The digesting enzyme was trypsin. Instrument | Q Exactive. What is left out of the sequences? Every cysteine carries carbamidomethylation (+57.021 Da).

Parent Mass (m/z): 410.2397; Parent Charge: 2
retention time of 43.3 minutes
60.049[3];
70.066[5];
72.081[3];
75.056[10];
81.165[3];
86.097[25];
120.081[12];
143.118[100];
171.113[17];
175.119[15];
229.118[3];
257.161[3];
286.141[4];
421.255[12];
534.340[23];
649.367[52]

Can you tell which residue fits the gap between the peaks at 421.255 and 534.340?
The match is leucine or isoleucine (L/I): gap 113.085, residue mass 113.084.

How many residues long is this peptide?
7 amino acid residues.

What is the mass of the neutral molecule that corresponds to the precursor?
Taking the proton mass 1.00728 off the m/z and then multiplying by 2 gives 818.465 Da.

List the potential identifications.
GIDLFVR
How sure: very high, 98%
Not ruled out: -

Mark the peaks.
y1 at 175.12, y3 at 421.26, y4 at 534.34, y5 at 649.37, b2 at 171.11, b3 at 286.14, y2-NH3 at 257.16, a2 at 143.12, int(ID) at 229.12, Imm-V at 72.08, Imm-L/I at 86.10, Imm-F at 120.08

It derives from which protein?
NADPH:quinone reductase and related Zn-dependent oxidoreductase (RAM_18880, A0A9R0NX58), residues 249 to 255 (other genes whose proteins hold it: 1).

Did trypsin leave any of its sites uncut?
No missed sites.

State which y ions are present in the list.
y1, y3, y4 and y5.